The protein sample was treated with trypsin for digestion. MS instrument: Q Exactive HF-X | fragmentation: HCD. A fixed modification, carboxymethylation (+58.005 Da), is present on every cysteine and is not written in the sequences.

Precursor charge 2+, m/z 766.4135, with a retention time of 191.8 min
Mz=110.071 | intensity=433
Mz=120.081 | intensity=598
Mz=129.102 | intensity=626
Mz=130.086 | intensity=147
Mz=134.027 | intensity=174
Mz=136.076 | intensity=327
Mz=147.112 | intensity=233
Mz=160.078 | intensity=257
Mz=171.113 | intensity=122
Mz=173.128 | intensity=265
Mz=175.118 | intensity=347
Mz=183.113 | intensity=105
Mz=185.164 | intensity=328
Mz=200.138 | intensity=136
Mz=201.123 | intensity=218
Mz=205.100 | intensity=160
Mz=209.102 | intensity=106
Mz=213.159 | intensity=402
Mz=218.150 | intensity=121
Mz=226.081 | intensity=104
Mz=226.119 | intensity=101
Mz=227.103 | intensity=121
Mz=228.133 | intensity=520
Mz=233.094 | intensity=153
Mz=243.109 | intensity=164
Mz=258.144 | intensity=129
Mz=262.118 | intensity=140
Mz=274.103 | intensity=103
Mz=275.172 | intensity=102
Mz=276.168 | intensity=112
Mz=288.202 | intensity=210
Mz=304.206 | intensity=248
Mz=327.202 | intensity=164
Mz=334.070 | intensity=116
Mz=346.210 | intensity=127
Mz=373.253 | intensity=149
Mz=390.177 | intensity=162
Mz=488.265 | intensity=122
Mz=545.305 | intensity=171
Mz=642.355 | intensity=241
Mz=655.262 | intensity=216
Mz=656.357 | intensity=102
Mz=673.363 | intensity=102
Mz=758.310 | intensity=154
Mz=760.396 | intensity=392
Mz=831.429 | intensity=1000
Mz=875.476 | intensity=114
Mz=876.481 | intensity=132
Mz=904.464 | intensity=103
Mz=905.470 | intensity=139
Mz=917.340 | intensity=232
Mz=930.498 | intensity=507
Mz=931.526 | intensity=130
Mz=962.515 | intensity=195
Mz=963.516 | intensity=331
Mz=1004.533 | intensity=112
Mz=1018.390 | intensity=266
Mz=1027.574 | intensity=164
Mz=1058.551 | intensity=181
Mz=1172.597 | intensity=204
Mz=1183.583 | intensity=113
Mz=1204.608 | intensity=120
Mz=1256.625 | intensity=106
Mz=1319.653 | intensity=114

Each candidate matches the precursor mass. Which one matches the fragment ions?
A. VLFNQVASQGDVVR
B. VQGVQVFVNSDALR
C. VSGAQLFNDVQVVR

Chosen: A (VLFNQVASQGDVVR). Matched b and y fragment ions: 11 for A, 4 for B and 4 for C.

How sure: near certain
Fragment assignments:
imm F: 120.08
y1: 175.12
a2: 185.16
b2: 213.16
VAS internal: 258.14
y3: 373.25
FNQ internal: 390.18
y5: 545.31
y6: 673.36
y7: 760.40
y8: 831.43
y9: 930.50
y10: 1058.55
y11: 1172.60
y12: 1319.65